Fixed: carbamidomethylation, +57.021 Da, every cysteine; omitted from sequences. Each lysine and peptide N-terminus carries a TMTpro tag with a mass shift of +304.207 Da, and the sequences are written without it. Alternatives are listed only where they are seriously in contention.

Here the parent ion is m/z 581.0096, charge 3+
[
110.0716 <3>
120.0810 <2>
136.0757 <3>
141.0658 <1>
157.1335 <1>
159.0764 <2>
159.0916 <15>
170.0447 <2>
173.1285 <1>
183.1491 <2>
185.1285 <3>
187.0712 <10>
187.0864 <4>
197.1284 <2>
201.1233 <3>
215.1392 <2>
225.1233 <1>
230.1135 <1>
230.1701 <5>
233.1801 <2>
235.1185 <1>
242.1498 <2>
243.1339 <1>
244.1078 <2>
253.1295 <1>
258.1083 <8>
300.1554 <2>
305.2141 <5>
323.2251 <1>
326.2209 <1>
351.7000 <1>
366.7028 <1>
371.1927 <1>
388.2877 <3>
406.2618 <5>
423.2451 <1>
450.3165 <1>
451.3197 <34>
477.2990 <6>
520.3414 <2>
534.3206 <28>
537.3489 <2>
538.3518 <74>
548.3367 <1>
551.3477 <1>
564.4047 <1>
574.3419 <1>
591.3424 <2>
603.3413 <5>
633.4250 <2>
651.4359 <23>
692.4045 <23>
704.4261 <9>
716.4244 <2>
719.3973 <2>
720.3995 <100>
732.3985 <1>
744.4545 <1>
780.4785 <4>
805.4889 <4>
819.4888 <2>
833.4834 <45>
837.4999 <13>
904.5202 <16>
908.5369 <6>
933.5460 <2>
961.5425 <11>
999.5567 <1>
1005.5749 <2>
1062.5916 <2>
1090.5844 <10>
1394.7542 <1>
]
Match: TAGWLAGELSK
Probability correct: 99%
Elemental formula: C67[13C]14H131N15[15N]4O22
Calculated monoisotopic mass: 1740.0067 Da
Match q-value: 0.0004
Organism: Python bivittatus
Observed mass: 1740.007 Da
Order not fixed by the main ion series: none
Interpreted peaks: 720.40 -> b4 | 538.35 -> y2 | 833.48 -> b5 | 451.32 -> y1 | 534.32 -> b3 | 651.44 -> y3 | 692.40 -> a4 | 904.52 -> b6 | 159.09 -> immonium W | 837.50 -> y5 | 961.54 -> b7 | 187.07 -> int. GE | 1090.58 -> b8 | 258.11 -> int. AGE | 908.54 -> y6 | 477.30 -> b2 | 406.26 -> b1 | 305.21 -> whole tag | 805.49 -> a5 | 780.48 -> y4 | 185.13 -> int. LA | 201.12 -> int. LS | 633.43 -> y3-H2O | 242.15 -> int. LAG | 520.34 -> y2-H2O | 244.11 -> int. GW | 215.14 -> int. EL-CO | 159.08 -> int. GE-CO | 1062.59 -> a8 | 933.55 -> a7 | 819.49 -> y5-H2O | 300.16 -> int. GEL | 243.13 -> int. EL | 157.13 -> int. LA-CO | 371.19 -> int. LAGE | 326.22 -> y3++ | 173.13 -> int. LS-CO | 225.12 -> int. EL-H2O

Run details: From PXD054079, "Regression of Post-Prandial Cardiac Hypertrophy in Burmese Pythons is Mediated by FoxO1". Origin (species): Python bivittatus. Digestion of the proteins employed trypsin. What were the spectra measured on? Q Exactive HF-X. Charge deconvolution was applied to those fragments whose charge was readable.